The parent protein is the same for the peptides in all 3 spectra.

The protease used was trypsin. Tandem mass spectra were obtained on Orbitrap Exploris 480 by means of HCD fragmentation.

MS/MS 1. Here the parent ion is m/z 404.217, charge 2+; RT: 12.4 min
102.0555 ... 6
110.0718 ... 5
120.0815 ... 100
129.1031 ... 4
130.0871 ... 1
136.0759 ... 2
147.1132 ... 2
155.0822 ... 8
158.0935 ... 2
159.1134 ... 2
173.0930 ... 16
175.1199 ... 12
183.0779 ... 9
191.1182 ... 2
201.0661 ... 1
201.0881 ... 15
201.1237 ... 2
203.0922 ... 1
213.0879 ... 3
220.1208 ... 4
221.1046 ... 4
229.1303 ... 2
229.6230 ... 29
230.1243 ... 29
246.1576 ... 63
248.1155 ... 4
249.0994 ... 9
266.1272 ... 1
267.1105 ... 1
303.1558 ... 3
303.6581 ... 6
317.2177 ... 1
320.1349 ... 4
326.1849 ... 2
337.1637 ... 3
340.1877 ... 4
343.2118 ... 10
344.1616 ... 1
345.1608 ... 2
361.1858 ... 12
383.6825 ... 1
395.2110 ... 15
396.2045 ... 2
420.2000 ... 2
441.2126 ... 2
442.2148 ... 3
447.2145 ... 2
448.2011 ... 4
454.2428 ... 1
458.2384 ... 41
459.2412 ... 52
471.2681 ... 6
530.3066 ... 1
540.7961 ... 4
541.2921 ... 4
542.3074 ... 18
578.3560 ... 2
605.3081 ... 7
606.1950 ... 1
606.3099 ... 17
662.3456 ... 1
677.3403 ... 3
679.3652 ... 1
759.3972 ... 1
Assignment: QHAQPAR
Match confidence: 99%
Ions assigned:
immonium H	110.0718
y1-NH3	158.0935
y1	175.1199
y2-NH3	229.1303
y2	246.1576
b2-H2O	248.1155
b2-NH3	249.0994
b2	266.1272
b3-NH3	320.1349
y3-NH3	326.1849
b3	337.1637
y6^2	340.1877
y3	343.2118
p-H2O^2	395.2110
b4-H2O	447.2145
b4-NH3	448.2011
y4-NH3	454.2428
y4	471.2681
y5	542.3074
y6-NH3	662.3456
y6	679.3652

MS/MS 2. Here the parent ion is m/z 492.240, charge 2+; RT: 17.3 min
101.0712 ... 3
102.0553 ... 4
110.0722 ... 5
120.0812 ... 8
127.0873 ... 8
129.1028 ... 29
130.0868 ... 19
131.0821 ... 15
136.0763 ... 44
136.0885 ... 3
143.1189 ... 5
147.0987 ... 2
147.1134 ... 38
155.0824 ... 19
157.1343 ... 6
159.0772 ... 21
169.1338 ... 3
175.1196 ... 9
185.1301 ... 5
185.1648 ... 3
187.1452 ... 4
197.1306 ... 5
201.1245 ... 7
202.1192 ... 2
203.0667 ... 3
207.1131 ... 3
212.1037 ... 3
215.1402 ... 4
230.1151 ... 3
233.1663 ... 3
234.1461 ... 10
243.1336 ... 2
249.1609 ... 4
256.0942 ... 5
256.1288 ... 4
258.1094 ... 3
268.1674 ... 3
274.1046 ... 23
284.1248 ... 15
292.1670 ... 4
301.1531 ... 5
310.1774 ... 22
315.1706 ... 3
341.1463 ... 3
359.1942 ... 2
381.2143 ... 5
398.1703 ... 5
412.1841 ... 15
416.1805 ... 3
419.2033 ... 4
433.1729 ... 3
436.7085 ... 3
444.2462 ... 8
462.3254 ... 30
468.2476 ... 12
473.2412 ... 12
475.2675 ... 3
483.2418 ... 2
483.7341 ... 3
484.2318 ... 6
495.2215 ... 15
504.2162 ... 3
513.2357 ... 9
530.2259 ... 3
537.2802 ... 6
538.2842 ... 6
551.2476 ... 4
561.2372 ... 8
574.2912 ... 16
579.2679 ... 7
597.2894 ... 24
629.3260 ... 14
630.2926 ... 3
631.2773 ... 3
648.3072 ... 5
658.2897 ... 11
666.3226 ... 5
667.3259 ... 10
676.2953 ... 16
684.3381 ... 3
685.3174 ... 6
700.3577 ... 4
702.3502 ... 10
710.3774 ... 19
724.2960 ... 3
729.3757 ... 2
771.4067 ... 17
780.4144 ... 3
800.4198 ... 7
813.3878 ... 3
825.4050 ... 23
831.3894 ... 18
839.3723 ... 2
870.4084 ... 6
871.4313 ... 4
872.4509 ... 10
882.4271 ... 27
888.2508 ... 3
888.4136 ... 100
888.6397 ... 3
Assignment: TGDIESFSK
Match confidence: 99%
Ions assigned:
immonium E	102.0553
immonium F	120.0812
y1-H2O	129.1028
y1-NH3	130.0868
a2	131.0821
y1	147.1134
b2	159.0772
y2	234.1461
b3-H2O	256.0942
b3	274.1046
y3	381.2143
y4	468.2476
y5	597.2894
y6	710.3774
y7	825.4050
y8	882.4271

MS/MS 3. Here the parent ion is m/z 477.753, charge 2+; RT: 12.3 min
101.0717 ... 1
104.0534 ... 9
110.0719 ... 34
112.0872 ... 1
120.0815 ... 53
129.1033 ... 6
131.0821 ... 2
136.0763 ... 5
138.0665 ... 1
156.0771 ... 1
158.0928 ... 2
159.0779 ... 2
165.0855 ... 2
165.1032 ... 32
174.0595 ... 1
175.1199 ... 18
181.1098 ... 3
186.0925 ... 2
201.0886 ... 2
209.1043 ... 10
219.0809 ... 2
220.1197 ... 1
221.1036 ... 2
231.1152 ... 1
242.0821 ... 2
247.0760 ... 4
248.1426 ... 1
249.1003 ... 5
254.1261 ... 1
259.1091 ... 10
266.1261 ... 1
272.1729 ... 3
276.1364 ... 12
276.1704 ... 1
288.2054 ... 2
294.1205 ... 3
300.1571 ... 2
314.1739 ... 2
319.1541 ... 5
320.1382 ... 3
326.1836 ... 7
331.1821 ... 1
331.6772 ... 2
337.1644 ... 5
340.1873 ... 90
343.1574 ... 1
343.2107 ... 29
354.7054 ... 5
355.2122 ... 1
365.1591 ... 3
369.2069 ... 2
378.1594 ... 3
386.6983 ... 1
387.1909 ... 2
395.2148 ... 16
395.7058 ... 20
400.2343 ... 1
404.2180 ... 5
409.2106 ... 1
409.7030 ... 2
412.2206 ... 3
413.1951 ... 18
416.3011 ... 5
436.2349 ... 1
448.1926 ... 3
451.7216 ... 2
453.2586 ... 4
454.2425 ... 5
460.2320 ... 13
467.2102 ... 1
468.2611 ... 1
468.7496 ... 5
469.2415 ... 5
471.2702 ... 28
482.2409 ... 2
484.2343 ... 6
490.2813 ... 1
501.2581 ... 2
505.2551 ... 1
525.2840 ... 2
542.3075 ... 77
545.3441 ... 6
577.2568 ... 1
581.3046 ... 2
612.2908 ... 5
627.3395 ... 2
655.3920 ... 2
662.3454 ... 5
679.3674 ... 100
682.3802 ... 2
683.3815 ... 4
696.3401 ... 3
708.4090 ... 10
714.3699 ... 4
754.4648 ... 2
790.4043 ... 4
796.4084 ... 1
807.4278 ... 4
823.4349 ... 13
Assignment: FQHAQPAR
Match confidence: 99%
Ions assigned:
immonium Q	101.0717
immonium H	110.0719
immonium R-NH3	112.0872
immonium F	120.0815
y1-NH3	158.0928
y1	175.1199
internal HA-CO	181.1098
internal HA	209.1043
a2	248.1426
b2-NH3	259.1091
internal QH	266.1261
b2	276.1364
y3-NH3	326.1836
y6-NH3^2	331.6772
internal QHA	337.1644
y6^2	340.1873
y3	343.2107
y7-NH3^2	395.7058
y7^2	404.2180
b3	413.1951
y4-H2O	453.2586
y4-NH3	454.2425
b4-NH3	467.2102
p-H2O^2	468.7496
p-NH3^2	469.2415
y4	471.2702
b4	484.2343
y5-NH3	525.2840
y5	542.3075
b5	612.2908
y6-NH3	662.3454
y6	679.3674
y7-NH3	790.4043
y7	807.4278

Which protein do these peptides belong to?
2-amino-3,7-dideoxy-D-threo-hept-6-ulosonate synthase (C3Y92_17720, A0A4P6HNZ3, Solidesulfovibrio carbinolicus).

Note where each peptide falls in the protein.
TGDIESFSK (181-189), FQHAQPAR (234-241), QHAQPAR (235-241).

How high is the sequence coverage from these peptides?
The sequence coverage is 17 of 265 residues, equal to 6%.